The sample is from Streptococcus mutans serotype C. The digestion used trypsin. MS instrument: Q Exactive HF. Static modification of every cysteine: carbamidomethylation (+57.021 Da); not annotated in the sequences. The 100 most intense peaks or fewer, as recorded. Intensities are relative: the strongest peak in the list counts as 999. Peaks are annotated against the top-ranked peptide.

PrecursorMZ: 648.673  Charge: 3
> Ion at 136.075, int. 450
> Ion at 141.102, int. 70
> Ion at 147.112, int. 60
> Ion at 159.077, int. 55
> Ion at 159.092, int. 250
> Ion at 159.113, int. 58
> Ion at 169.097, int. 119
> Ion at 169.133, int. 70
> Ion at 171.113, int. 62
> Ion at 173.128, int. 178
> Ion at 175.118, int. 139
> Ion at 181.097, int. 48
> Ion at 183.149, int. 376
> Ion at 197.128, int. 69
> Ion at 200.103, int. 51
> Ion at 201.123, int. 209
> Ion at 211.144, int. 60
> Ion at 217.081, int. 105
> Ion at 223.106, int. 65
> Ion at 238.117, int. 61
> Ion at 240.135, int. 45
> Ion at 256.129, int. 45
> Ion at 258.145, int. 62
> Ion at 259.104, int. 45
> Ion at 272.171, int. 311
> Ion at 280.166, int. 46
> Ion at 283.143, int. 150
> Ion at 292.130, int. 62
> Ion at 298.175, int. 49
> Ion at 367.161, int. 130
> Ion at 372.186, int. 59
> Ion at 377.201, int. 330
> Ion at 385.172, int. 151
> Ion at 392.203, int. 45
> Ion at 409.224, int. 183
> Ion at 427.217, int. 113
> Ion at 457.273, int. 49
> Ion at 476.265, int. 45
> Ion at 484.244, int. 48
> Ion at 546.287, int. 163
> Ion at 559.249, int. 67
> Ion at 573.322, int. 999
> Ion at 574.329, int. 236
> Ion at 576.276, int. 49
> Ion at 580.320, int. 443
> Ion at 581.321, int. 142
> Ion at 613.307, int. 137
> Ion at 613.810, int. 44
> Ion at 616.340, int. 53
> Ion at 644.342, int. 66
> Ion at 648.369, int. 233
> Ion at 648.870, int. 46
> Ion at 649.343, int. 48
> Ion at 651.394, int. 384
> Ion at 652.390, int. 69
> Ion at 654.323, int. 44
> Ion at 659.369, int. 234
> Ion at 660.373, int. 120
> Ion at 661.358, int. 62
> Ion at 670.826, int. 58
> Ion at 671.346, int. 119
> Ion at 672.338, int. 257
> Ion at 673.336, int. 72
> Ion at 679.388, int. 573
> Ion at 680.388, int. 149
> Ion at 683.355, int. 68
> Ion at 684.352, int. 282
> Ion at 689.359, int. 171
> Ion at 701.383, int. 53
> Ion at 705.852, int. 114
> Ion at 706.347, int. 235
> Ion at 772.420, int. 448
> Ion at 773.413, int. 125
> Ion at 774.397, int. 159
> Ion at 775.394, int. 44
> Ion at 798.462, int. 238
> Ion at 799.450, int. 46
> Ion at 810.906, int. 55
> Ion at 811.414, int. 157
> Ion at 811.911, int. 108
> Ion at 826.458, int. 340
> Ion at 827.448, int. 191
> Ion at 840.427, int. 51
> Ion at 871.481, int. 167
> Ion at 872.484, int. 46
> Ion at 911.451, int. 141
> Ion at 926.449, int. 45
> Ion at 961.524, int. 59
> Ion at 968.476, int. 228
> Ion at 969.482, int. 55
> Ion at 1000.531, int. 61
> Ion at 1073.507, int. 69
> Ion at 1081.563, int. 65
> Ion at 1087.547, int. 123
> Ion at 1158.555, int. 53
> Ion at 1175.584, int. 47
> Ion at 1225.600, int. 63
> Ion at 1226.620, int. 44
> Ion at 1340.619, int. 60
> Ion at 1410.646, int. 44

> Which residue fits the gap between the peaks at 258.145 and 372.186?
A gap of 114.041 fits asparagine (N), residue mass 114.043.

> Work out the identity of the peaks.
147.112 y1 +K, 377.201 y3 +TE, 476.265 y4 +V, 573.322 y5 +P, 701.383 y6 +Q, 772.420 y7 +A, 871.481 y8 +V, 1000.531 y9 +E, 1087.547 y10 +S, 201.123 b2 +LS, 258.145 b3 +G, 372.186 b4 +N, 689.359 b7 +IGF, 1073.507 b11, 684.352 y6-17, 240.135 b3-18, 671.346 b7-18, 672.338 b7-17, 840.427 b9-17, 1225.600 b13-18, 1226.620 b13-17, 173.128 a2, 238.117 internal-PAS-18, 256.129 internal-PAS, 259.104 internal-SGN, 280.166 internal-PVT-18, 298.175 internal-PVT, 385.172 internal-PASE, 427.217 internal-PVTE, 574.329 y5 13C, 673.336 b7-17 13C, 872.484 y8 13C

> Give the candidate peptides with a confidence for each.
- LSGNIGFPASEVAQPVTEK - 99%

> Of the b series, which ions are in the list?
b2, b3, b4, b7 and b11.

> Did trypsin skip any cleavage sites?
Zero.